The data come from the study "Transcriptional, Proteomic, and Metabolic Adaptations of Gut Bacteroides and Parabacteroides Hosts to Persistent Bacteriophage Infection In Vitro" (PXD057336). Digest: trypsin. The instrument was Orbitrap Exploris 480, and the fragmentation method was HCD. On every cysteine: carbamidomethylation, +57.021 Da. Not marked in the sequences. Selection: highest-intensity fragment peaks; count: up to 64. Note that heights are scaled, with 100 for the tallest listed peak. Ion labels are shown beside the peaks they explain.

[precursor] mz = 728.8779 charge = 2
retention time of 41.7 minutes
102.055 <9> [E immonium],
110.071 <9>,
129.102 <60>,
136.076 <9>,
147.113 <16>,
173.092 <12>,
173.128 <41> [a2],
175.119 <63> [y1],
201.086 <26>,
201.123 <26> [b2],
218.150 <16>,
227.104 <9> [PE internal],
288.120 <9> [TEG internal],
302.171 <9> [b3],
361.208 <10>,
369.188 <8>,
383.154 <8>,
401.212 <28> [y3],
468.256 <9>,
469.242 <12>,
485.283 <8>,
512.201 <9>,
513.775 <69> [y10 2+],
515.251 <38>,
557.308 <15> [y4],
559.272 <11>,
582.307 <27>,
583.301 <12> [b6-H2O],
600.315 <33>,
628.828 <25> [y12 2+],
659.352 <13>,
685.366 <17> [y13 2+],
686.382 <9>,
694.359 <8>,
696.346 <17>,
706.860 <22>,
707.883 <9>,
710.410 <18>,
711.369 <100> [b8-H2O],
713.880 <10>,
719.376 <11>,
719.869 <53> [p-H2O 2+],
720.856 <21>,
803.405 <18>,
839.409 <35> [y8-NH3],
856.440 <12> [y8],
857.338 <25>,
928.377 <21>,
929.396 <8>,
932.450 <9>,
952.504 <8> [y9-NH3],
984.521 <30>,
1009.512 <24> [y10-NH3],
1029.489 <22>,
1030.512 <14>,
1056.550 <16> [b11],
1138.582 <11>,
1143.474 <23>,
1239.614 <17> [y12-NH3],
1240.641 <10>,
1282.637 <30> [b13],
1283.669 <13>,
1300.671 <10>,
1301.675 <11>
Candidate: SITEGLGAGNRPER (prob. 99%)
Monoisotopic mass: 1455.7430 Da | Precursor error: -1.2 ppm | Explained intensity: 48% | Cleavages seen: 8 of 13 | Protein: Cell division protein FtsZ (ftsZ, A0A412YLW5) | Location: 67-80 | Order taken from the database: G5-L6, G7-N10, P12-E13